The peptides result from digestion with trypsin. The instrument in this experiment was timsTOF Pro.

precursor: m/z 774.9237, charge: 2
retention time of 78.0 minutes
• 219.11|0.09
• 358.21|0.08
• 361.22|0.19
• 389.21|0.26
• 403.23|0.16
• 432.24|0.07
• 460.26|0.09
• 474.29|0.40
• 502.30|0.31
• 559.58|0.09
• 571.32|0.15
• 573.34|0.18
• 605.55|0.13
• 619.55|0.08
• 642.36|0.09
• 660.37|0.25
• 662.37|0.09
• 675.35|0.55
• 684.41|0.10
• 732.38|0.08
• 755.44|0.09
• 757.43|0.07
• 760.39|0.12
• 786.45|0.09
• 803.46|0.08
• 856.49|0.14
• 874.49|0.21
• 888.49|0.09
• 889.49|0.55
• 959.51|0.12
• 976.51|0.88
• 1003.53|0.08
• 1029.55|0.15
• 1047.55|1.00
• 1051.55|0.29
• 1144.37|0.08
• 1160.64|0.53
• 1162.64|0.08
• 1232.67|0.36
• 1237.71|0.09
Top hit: FAVALASLTPQQFR (0.90)
PTMs: none | Molecular formula: C72H113N19O19 | Error: -8.5 ppm | Explained intensity: 63% | Bonds covered: 6 of 13 | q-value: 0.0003 | Observed mass: 1547.833 Da | Stretches of unproven order: F1-A2, V3-A4, L8-T9, P10-R14
What each peak is:
ion	m/z
b2	219.11
b4	389.21
b5	502.30
b6	573.34
b7-H2O	642.36
b7	660.37
y5	675.35
b8-H2O	755.44
b9-H2O	856.49
b9	874.49
y7	889.49
y8-NH3	959.51
y8	976.51
y9-H2O	1029.55
y9	1047.55
y10	1160.64